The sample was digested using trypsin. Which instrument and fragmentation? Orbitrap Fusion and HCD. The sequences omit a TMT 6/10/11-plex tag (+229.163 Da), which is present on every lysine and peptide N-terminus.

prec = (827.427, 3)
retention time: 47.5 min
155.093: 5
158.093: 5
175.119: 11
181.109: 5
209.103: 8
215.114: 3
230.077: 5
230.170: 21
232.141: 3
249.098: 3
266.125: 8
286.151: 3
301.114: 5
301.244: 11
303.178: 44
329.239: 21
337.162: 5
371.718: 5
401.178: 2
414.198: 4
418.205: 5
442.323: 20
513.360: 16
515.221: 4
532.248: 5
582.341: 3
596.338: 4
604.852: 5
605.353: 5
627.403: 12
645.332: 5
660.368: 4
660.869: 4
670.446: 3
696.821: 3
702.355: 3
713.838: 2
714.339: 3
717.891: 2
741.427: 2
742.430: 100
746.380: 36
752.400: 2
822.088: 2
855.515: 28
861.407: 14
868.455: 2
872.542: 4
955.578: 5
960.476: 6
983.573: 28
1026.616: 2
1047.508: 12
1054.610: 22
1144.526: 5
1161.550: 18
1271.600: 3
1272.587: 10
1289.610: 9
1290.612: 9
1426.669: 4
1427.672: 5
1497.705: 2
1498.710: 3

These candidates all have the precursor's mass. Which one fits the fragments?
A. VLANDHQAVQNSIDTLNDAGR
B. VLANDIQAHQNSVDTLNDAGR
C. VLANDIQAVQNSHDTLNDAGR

B.

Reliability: 0.99
Matched peaks:
* 158.093 = y1-NH3
* 175.119 = y1
* 181.109 = internal AH-CO
* 209.103 = internal AH
* 215.114 = y2-NH3
* 230.077 = internal ND
* 230.170 = tag ion
* 232.141 = y2
* 266.125 = internal HQ
* 286.151 = y3-NH3
* 301.114 = internal AND
* 301.244 = a1
* 303.178 = y3
* 329.239 = b1
* 337.162 = internal QAH
* 401.178 = y4-NH3
* 414.198 = internal LAND
* 418.205 = y4
* 442.323 = b2
* 513.360 = b3
* 515.221 = y5-NH3
* 532.248 = y5
* 596.338 = b9++
* 627.403 = b4
* 645.332 = y6
* 660.368 = b10++
* 660.869 = b10++ M+1
* 713.838 = y13++
* 714.339 = y13++ M+1
* 742.430 = b5
* 746.380 = y7
* 855.515 = b6
* 861.407 = y8
* 955.578 = a7
* 960.476 = y9
* 983.573 = b7
* 1026.616 = a8
* 1047.508 = y10
* 1054.610 = b8
* 1144.526 = y11-NH3
* 1161.550 = y11
* 1271.600 = y12-H2O
* 1272.587 = y12-NH3
* 1289.610 = y12
* 1290.612 = y12 M+1
* 1426.669 = y13
* 1427.672 = y13 M+1
* 1497.705 = y14
* 1498.710 = y14 M+1